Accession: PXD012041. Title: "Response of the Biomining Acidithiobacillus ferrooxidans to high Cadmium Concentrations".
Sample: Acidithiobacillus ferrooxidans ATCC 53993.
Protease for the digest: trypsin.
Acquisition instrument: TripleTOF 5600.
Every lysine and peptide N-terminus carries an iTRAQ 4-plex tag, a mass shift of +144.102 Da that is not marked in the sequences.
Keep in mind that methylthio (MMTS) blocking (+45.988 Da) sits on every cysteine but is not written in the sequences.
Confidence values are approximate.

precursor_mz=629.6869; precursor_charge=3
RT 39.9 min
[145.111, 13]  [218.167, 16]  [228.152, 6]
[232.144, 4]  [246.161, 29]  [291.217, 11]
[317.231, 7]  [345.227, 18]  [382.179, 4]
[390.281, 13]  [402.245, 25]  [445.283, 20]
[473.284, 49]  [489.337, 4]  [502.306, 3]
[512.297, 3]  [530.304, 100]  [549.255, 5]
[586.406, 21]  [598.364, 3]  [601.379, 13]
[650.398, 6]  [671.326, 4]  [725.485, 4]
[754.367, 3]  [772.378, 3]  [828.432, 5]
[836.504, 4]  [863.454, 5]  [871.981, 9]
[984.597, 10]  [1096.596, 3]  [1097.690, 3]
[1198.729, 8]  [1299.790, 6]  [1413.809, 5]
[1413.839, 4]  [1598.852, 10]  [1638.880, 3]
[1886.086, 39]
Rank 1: SNQNTTLNQRPVVK - confident
PTMs: only the fixed ones
Elemental formula: C74[13C]6H139N25[15N]2O25
Calculated mass: 1886.0577 Da
Bond coverage: 9 of 13
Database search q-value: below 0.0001
Observed mass: 1886.039 Da
Order not fixed by the main ion series: N2-Q3, N8-R10, P11-V12
Marked peaks: intact tag 145.111 | b1 232.144 | y1 291.217 | y2 390.281 | LNQR internal 512.297 | y4 586.406 | y10 2+ 650.398 | b5-H2O 671.326 | y5-NH3 725.485 | b6-H2O 772.378 | y7 984.597 | y8 1097.690 | y9 1198.729 | y10 1299.790 | y11 1413.839 | y13-NH3 1638.880